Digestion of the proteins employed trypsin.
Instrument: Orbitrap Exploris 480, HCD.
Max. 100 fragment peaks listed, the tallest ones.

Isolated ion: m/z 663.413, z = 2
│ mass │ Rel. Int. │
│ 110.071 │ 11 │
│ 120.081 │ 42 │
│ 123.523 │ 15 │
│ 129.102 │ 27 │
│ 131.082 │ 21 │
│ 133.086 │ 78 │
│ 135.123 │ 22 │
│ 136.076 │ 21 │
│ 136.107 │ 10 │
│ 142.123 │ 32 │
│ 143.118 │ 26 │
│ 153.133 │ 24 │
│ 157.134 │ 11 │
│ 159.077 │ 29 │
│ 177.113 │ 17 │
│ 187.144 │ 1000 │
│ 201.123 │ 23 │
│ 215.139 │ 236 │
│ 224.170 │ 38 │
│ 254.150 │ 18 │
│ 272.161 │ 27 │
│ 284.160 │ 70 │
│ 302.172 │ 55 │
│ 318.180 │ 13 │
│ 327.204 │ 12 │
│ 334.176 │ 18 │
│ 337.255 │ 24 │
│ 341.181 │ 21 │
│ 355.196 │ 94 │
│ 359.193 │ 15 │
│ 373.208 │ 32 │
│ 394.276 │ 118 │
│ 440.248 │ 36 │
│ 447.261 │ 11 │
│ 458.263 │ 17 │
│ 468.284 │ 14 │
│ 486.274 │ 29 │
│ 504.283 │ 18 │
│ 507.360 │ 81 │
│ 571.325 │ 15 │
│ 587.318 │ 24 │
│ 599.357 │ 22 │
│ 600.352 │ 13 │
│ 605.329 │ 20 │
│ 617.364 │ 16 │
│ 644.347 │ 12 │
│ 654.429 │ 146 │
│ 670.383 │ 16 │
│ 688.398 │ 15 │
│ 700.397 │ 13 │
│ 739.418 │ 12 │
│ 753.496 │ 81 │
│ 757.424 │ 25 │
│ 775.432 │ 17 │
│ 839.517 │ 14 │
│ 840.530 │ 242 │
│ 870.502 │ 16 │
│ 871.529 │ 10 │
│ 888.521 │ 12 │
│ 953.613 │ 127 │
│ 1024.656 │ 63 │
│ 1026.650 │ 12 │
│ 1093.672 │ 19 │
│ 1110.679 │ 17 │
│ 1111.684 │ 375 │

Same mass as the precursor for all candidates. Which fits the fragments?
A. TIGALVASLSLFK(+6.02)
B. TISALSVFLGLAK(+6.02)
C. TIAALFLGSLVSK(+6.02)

Select B (TISALSVFLGLAK(+6.02)). b and y ions with a match: 4 for A, 14 for B and 4 for C.

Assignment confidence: 99%
Ions assigned:
mz,ion
120.08,Imm-F
131.08,internal SA-CO
135.12,y(1)-H2O
136.11,y(1)-NH3
153.13,y(1)
159.08,internal SA
187.14,a(2)
201.12,internal IS
215.14,b(2)
224.17,y(2)
254.15,internal ISA-H2O
272.16,internal ISA
284.16,b(3)-H2O
302.17,b(3)
318.18,internal FLG
334.18,internal SVF
337.26,y(3)
355.20,b(4)-H2O
359.19,internal SALS
373.21,b(4)
394.28,y(4)
447.26,internal LSVF
468.28,b(5)-H2O
507.36,y(5)
654.43,y(6)
753.50,y(7)
840.53,y(8)
953.61,y(9)
1024.66,y(10)
1093.67,y(11)-H2O
1111.68,y(11)